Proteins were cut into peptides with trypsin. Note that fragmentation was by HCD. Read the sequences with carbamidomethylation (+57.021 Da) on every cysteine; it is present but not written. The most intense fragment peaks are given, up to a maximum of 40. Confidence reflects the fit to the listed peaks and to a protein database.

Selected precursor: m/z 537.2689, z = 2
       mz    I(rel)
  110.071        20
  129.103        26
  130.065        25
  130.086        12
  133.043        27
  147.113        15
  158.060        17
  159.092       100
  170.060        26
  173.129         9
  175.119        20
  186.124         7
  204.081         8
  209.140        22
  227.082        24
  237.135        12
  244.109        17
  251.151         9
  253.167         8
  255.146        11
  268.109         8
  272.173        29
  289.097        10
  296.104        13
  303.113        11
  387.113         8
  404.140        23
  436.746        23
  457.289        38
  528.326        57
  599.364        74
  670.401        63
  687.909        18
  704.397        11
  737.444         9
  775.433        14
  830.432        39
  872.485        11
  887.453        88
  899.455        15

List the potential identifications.
WGCAAAGKPR
Conf.: confident, 99%

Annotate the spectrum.
C(cam) immonium 133.043, W immonium 159.092, y1 175.119, GK internal 186.124, b2 244.109, y2-NH3 255.146, y2 272.173, GCA internal 289.097, CAA internal 303.113, b3 404.140, y4 457.289, y5 528.326, y6 599.364, y7 670.401, y8 830.432, y9 887.453

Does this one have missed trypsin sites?
None were missed.

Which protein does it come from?
Contactin-2 (CNTN2, Q02246), residues 346 to 355.